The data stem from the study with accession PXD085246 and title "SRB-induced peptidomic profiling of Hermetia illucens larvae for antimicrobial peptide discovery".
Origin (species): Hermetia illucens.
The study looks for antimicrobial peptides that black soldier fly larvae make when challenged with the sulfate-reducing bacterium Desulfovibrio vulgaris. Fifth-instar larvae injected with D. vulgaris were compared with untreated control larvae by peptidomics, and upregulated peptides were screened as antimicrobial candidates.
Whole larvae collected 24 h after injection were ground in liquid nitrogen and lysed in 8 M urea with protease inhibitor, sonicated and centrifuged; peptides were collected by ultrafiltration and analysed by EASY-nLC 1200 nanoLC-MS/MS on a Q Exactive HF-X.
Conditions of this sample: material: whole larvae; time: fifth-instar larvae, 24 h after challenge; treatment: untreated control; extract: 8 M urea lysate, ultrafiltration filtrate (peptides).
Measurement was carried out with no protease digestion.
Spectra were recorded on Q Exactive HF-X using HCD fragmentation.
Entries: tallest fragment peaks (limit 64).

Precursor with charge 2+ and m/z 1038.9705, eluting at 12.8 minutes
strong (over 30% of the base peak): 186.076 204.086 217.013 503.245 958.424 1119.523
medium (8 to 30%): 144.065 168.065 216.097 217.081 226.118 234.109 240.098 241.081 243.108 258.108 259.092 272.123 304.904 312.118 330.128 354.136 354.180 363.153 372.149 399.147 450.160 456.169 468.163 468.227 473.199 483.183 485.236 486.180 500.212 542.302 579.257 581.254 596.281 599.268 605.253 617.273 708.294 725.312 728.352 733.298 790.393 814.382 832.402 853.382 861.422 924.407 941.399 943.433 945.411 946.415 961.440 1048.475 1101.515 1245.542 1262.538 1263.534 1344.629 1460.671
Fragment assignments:
y2 +QS 234.11
y3 +E 363.15
y5 +NQ 605.25
y6 +Q 733.30
y8 +PQ 958.42
y11 +ESA 1245.54
y13 +KS 1460.67
b2 +EE 259.09
b3 +A 330.13
b6 +SSI 617.27
b8 +KS 832.40
b9 +E 961.44
b10 +S 1048.48
b11 +A 1119.52
b13 +PQ 1344.63
y2-H2O 216.10
y2-NH3 217.08
y4-H2O 473.20
y8-NH3 941.40
b2-H2O 241.08
b3-H2O 312.12
b4-H2O 399.15
b5-H2O 486.18
b6-H2O 599.27
b7-NH3 728.35
b8-H2O 814.38
b9-H2O 943.43
b11-H2O 1101.52
internal PQ 226.12
internal QE-H2O 240.10
internal QN 243.11
internal QE 258.11
internal PQQ 354.18
internal NQE 372.15
internal QNQE 500.21
internal PQQNQ 596.28
First choice: EEASSIKSESAPQQNQEQS
Chance of being right: 99%
PTMs: none | Chemical formula: C82H133N25O38 | Precursor mass error: +1.0 ppm | Intensity explained: 55% | From protein: Uncharacterized protein (HERILL_LOCUS3988, A0A7R8UHB5)